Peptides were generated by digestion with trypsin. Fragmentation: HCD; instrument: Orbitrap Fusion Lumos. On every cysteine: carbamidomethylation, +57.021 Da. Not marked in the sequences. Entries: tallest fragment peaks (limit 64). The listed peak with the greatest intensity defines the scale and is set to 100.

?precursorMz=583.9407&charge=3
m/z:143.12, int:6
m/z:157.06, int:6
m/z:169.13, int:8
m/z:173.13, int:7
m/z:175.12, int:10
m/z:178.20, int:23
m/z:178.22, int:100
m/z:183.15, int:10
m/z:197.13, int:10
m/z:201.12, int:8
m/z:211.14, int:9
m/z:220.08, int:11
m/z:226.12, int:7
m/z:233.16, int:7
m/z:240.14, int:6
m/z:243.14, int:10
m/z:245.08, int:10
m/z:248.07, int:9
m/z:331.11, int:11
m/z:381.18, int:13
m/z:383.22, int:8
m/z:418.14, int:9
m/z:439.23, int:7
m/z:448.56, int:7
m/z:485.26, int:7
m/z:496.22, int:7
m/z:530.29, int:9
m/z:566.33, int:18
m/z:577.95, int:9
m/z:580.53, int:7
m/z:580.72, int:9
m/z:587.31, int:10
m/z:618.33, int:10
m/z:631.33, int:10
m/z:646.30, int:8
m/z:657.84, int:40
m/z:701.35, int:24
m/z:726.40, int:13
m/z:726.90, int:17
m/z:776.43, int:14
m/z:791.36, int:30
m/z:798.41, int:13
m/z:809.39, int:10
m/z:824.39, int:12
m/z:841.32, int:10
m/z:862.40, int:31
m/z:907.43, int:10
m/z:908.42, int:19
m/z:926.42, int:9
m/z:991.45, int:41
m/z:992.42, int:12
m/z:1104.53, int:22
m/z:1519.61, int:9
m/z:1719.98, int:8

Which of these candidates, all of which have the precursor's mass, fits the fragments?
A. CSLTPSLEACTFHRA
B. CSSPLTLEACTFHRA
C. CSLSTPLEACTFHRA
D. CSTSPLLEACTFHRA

Answer: D
How many b and y ions does each candidate match? 10 for A, 10 for B, 10 for C and 12 for D.

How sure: confident
Annotation:
220.08	a(2)
248.07	b(2)
331.11	b(3)-H2O
383.22	y(3)
418.14	b(4)-H2O
496.22	y(8) 2+
530.29	y(4)
631.33	y(5)
646.30	b(6)
657.84	y(11) 2+
701.35	y(12) 2+
791.36	y(6)
862.40	y(7)
991.45	y(8)
1104.53	y(9)